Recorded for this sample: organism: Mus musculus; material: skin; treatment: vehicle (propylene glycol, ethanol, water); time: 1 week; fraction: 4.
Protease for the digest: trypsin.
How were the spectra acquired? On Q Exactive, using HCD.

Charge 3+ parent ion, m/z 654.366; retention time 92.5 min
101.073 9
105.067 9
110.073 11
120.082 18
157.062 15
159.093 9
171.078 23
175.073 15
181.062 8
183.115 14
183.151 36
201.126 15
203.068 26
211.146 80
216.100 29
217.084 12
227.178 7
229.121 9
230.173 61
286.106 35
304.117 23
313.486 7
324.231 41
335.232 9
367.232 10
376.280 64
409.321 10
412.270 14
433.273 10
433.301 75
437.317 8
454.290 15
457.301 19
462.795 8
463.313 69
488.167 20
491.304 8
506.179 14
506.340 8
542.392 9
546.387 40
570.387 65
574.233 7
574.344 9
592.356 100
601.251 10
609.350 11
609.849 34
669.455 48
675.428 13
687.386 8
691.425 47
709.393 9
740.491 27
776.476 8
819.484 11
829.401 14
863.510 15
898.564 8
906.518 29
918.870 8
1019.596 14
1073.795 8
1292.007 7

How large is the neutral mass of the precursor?
The value is 1960.076 Da, the product of (m/z − 1.00728) and 3.

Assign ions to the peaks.
101.073 -> imm. Q, 175.073 -> a2, 203.068 -> b2, 230.173 -> tag ion, 286.106 -> b3-H2O, 304.117 -> b3, 324.231 -> internal-IPL, 376.280 -> y1, 437.317 -> internal-IPLL, 463.313 -> y2, 488.167 -> b5-H2O, 506.179 -> b5, 574.344 -> y3-H2O, 592.356 -> y3, 601.251 -> b6-H2O, 691.425 -> y4, 819.484 -> y5, 829.401 -> b8, 906.518 -> y6, 1019.596 -> y7

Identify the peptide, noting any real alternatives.
SDTSDIPLLLSQVESK[TMT6plex]
Match confidence: very strong

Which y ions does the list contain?
y1, y2, y3, y4, y5, y6 and y7.

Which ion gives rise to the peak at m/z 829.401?
Identity of m/z 829.401: b8 - the first 8 residues (SDTSDIPL), charge 1+.

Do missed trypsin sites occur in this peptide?
Count: 0.